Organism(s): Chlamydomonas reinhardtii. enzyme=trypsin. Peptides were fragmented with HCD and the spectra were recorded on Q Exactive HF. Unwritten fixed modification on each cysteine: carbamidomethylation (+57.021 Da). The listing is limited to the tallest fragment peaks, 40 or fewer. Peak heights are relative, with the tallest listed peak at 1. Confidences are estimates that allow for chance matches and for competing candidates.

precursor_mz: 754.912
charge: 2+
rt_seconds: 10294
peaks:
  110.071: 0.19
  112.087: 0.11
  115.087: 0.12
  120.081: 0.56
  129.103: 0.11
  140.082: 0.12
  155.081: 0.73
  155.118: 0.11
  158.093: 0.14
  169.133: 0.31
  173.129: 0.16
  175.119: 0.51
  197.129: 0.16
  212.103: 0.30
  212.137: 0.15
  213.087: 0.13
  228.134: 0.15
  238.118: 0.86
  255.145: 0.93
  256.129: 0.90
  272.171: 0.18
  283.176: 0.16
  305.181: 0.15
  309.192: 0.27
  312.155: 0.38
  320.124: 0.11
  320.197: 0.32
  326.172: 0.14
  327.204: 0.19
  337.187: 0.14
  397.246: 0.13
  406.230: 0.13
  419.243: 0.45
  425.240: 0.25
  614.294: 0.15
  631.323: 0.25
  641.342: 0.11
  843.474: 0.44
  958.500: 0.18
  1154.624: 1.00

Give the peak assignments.
* 175.119 = y1+
* 419.243 = y3+
* 631.323 = y5+
* 843.474 = y7+
* 958.500 = y8+
* 1154.624 = y10+
* 155.081 = b2+
* 256.129 = b3+
* 158.093 = y1-NH3+
* 614.294 = y5-NH3+
* 238.118 = b3-H2O+
* 337.187 = b4-H2O+
* 228.134 = a3+
* 169.133 = VP-CO internal
* 197.129 = VP internal
* 213.087 = PD internal
* 312.155 = PVD internal
* 326.172 = PDL internal
* 397.246 = TVPV internal
* 425.240 = PVDL internal
* 112.087 = immonium R-NH3

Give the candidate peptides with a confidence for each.
  PGTVPVDLVPDLMR	high, 99%

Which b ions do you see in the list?
b2 and b3.

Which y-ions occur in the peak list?
y1, y3, y5, y7, y8 and y10.

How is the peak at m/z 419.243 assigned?
The ion y3+ gives the peak at m/z 419.243; it corresponds to the last 3 residues (LMR), charge 1+.

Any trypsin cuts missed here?
None.